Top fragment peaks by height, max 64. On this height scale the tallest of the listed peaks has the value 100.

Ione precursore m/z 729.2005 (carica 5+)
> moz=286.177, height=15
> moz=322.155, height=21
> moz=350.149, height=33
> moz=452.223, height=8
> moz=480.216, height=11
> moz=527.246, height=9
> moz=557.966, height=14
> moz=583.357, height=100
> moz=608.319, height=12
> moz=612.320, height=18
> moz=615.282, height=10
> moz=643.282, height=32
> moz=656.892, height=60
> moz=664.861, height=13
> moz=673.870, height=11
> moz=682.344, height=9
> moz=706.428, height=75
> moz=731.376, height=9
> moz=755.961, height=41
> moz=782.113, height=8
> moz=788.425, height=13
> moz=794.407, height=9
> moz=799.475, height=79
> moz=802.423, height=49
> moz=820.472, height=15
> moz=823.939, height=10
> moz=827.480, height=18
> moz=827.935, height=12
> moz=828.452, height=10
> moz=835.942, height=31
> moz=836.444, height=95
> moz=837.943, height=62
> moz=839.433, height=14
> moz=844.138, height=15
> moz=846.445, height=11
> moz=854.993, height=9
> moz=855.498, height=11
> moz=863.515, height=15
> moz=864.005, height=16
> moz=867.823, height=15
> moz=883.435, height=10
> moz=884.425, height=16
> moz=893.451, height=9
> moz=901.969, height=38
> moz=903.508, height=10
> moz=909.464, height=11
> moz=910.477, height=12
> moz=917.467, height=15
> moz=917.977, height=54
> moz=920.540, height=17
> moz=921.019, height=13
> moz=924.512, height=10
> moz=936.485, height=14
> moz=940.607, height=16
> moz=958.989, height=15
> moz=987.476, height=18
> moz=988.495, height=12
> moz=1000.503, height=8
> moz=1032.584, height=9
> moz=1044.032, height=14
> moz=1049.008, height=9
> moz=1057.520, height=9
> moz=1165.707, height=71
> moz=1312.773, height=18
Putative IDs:
1. IDNHYPKHPILQFAQNQSVVFPQITVRNPLK	highly likely
Modified residues: none | Molecular formula: C168H261N47O44 | Observed mass: 3640.966 Da | Residues whose order the peaks leave open: I1-H4, P6-I10, Q12-F13, P22-Q23, I24-K31
Matched peaks: y(8) = 940.607, y(10) = 1165.707, y(10)²⁺ = 583.357, y(11) = 1312.773, y(11)²⁺ = 656.892, y(12)²⁺ = 706.428, y(13)²⁺ = 755.961, y(14)²⁺ = 799.475, y(15)²⁺ = 863.515, y(16)²⁺ = 920.540, b(4) = 480.216, b(5) = 643.282, b(10)²⁺ = 608.319, b(11)²⁺ = 664.861, b(13)²⁺ = 802.423, b(14)²⁺ = 837.943, b(15)²⁺ = 901.969, b(16)²⁺ = 958.989, b(17)³⁺ = 682.344, y(15)-NH3²⁺ = 854.993, b(8)-H2O = 987.476, b(15)-NH3²⁺ = 893.451, b(18)-H2O²⁺ = 1057.520, a(4) = 452.223, int. SVV = 286.177, y(15)-NH3²⁺ M+1 = 855.498

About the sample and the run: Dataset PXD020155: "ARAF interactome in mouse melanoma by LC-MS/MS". The sample was prepared from Mus musculus. Sample conditions: strain: NRAS-mutated mouse melanoma cells; material: cultured melanoma cells; medium: HAM F-12 with 10% fetal bovine serum; extract: anti-ARAF immunoprecipitation, on-bead tryptic digest. The digesting enzyme was trypsin. The mass spectrometer used was Q Exactive HF-X, with HCD as the fragmentation method.